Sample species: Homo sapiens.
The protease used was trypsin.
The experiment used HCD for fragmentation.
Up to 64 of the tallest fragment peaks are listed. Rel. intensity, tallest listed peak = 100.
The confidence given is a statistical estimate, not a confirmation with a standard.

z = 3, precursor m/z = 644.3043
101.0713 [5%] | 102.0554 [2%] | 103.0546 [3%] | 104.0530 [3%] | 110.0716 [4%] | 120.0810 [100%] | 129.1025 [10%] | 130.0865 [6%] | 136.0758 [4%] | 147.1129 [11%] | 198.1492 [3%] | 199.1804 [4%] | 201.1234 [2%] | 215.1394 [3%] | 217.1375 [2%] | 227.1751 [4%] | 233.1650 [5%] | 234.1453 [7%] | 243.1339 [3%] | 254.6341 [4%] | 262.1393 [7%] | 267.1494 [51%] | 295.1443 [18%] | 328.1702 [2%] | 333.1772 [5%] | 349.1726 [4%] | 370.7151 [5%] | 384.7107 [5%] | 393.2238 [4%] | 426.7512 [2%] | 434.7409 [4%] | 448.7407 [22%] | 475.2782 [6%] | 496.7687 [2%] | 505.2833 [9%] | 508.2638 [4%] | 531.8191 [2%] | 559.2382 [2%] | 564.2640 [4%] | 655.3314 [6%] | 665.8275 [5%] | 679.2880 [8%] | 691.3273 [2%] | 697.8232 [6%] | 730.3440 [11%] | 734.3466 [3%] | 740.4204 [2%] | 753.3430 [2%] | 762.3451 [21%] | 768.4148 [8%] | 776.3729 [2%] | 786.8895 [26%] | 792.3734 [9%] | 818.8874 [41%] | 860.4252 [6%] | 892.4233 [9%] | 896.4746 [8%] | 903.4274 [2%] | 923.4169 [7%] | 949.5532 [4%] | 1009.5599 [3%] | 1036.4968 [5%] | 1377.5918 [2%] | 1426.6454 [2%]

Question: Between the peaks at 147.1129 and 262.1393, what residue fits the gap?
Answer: The difference is 115.0264, which corresponds to aspartate (D), residue mass 115.0269.

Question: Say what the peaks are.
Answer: 120.0810 immonium F, 267.1494 a2, 818.8874 y13^2, 786.8895 y13-CH4SO^2, 762.3451 y12^2, 295.1443 b2, 147.1129 y1, 730.3440 y12-CH4SO^2, 129.1025 y1-H2O, 892.4233 y14^2, 262.1393 y2, 697.8232 y11^2, 860.4252 y14-CH4SO^2, 130.0865 y1-NH3, 101.0713 immonium Q, 333.1772 y3, 665.8275 y11-CH4SO^2, 215.1394 int IE-CO, 243.1339 int IE, 104.0530 immonium M, 734.3466 y6, 753.3430 y12-H2O^2, 102.0554 immonium E

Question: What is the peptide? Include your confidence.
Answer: FFIEEM[Oxidation]IRDLC[Carbamidomethyl]QADK
ID confidence: near certain, 99%

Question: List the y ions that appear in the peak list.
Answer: y1, y2, y3, y6, y11, y12, y13 and y14.